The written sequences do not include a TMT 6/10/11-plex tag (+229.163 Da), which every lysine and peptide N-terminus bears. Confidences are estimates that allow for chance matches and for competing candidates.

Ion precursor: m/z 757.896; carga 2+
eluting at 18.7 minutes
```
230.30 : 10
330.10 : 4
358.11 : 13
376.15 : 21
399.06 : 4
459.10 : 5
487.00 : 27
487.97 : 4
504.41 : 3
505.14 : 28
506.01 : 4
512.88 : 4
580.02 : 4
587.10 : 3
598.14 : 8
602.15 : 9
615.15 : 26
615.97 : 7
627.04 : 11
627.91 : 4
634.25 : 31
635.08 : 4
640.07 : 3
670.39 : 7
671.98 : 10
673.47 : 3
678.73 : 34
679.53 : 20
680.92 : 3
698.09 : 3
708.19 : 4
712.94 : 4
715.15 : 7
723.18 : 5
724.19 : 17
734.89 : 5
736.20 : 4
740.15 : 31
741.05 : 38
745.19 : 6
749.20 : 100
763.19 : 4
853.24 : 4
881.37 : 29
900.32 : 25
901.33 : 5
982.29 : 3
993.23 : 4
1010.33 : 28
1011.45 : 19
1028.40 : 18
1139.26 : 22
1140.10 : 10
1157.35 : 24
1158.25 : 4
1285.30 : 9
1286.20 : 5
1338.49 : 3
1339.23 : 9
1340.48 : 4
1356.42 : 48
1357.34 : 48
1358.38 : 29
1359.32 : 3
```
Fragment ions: 376.15 is y1 +K, 505.14 is y2 +E, 634.25 is y3 +E, 763.19 is y4 +E, 900.32 is y5 +H, 1028.40 is y6 +Q, 1157.35 is y7 +E, 358.11 is b1 +Q, 487.00 is b2 +E, 615.15 is b3 +Q, 881.37 is b5 +HE, 1010.33 is b6 +E, 1139.26 is b7 +E, 745.19 is y4-H2O, 598.14 is b3-NH3, 993.23 is b6-NH3, 330.10 is a1, 459.10 is a2, 587.10 is a3, 853.24 is a5, 982.29 is a6, 749.20 is precursor-H2O++, 487.97 is b2 isotope, 506.01 is y2 isotope, 615.97 is b3 isotope, 635.08 is y3 isotope, 901.33 is y5 isotope, 1011.45 is b6 isotope, 1140.10 is b7 isotope, 1158.25 is y7 isotope
Match: QEQHEEEK
Assignment confidence: 0.99
Elemental formula: C58[13C]8H105N15[15N]2O23
Calculated mass: 1513.7778 Da
Cleavages seen: 7 of 7
Source protein: Protein PRRC2C (PRRC2C, Q9Y520)
Measured neutral mass: 1513.777 Da
Stretches of unproven order: none

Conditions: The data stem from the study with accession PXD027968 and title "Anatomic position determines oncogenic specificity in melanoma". Derived from Homo sapiens. Enzyme: trypsin. The mass spectrometer used was Orbitrap Fusion Lumos, with CID as the fragmentation method. MS2 resolution: low (0.5 m/z tolerance).